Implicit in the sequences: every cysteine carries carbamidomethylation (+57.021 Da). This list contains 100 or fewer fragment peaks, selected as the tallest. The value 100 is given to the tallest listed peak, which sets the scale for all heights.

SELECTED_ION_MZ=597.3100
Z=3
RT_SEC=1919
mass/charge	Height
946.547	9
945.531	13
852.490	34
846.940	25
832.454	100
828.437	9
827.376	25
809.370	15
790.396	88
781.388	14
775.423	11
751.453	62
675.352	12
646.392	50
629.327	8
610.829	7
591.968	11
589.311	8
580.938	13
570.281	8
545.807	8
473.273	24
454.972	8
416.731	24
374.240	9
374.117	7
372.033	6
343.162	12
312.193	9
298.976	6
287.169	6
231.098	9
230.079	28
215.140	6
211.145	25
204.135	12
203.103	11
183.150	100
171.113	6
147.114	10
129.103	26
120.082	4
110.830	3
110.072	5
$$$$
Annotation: 147.114: y1 +K, 204.135: y2 +G, 374.240: y4 +GI, 646.392: y7 +GSK, 832.454: y9 +GE, 416.731: y9²⁺, 945.531: y10 +L, 473.273: y10²⁺, 610.829: y13²⁺ +SST, 675.352: y14²⁺ +E, 790.396: y16²⁺ +TE, 846.940: y17²⁺ +I, 211.145: b2 +PI, 312.193: b3 +T, 570.281: b5 +EE, 129.103: y1-H2O, 781.388: y16-H2O²⁺, 827.376: b8-H2O, 183.150: a2, 171.113: int. LG, 203.103: int. TE-CO, 215.140: int. IT, 231.098: int. TE
Proposed peptide: PITEESSTLGEGSKGIGK
P(correct): 0.90
Other possibilities: none
Calculated monoisotopic mass: 1788.9105 Da; Cleavages seen: 11 of 17; From protein: Neural cell adhesion molecule L1-like protein (CHL1, O00533); Organism: Homo sapiens; Neutral mass: 1788.908 Da

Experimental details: Sample species: Homo sapiens. Enzymatic digestion was performed using trypsin. Precursor fragmentation: HCD.